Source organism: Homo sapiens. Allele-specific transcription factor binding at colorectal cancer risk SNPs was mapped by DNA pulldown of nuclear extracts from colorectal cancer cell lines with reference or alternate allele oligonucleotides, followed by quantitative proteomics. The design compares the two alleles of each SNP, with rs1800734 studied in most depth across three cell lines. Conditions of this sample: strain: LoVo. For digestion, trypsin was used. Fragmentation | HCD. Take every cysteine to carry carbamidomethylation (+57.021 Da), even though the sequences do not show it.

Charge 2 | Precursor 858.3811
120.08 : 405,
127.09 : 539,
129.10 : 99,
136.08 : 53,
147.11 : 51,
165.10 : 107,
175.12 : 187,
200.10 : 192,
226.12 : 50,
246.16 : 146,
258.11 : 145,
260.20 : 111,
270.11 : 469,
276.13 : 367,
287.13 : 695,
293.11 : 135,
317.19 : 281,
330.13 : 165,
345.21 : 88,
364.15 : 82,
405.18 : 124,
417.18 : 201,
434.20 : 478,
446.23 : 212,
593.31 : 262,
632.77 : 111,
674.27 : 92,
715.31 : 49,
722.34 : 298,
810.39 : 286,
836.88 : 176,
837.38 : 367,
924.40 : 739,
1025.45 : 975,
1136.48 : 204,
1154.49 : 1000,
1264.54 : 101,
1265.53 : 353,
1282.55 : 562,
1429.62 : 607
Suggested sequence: [Carbamyl]-DKFQETSDEFEAAR
Est. probability: 0.99
Modifications: carbamylation on the N-terminus
Error: +2.4 ppm
Matched intensity: 82%
Bonds covered: 12 of 13
Protein's organism: Homo sapiens
Observed mass: 1714.748 Da
Order not shown by the fragments: D1-K2
Assigned peaks:
ion	m/z
imm F	120.08
y1	175.12
y2	246.16
int QE	258.11
b2-17	270.11
int FQ	276.13
b2	287.13
y3	317.19
int FQE	405.18
b3-17	417.18
b3	434.20
y4	446.23
y5	593.31
y11-18^2	632.77
b5-17	674.27
y12^2	715.31
y6	722.34
y7	837.38
y8	924.40
y9	1025.45
y10-18	1136.48
y10	1154.49
y11-18	1264.54
y11-17	1265.53
y11	1282.55
y12	1429.62